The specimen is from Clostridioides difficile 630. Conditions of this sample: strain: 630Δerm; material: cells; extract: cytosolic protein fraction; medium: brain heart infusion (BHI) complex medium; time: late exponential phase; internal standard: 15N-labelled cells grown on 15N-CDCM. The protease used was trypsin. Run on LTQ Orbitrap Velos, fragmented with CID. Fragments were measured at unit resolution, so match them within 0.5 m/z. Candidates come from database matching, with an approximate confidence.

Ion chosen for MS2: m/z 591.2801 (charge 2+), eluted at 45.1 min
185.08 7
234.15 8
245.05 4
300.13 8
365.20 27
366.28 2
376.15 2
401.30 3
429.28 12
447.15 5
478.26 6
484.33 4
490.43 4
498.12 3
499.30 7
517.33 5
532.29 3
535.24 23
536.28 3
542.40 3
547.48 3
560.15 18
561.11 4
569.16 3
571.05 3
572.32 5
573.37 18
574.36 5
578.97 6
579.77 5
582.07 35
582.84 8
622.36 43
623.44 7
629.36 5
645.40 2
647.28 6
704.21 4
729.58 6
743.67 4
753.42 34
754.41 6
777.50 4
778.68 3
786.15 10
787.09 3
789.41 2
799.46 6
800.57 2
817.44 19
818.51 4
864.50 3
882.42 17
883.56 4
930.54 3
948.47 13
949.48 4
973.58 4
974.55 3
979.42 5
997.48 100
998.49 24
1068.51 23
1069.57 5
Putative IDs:
#1 IADEMSGIMSK (confidence 99%)
Modified residues: none | Formula: C48H84N12O18S2 | Theoretical neutral mass: 1180.5468 Da | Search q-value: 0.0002 | Protein: Aspartokinase (dapG, Q18BI5) | Residues: 352-362 | Organism: Clostridioides difficile | Observed mass: 1180.546 Da | Order taken from the database: S10-K11
Ions assigned: 185.08: b2, 234.15: y2, 300.13: b3, 365.20: y3, 366.28: y3 iso1, 401.30: a4, 429.28: b4, 478.26: y4, 499.30: y9^2+, 517.33: y5-H2O, 532.29: a5, 535.24: y5, 536.28: y5 iso1, 560.15: b5, 561.11: b5 iso1, 582.07: precursor-H2O^2+, 622.36: y6, 623.44: y6 iso1, 629.36: b6-H2O, 647.28: b6, 704.21: b7, 753.42: y7, 754.41: y7 iso1, 789.41: a8, 799.46: b8-H2O, 800.57: b8-H2O iso1, 817.44: b8, 818.51: b8 iso1, 864.50: y8-H2O, 882.42: y8, 883.56: y8 iso1, 948.47: b9, 949.48: b9 iso1, 979.42: y9-H2O, 997.48: y9, 998.49: y9 iso1, 1068.51: y10, 1069.57: y10 iso1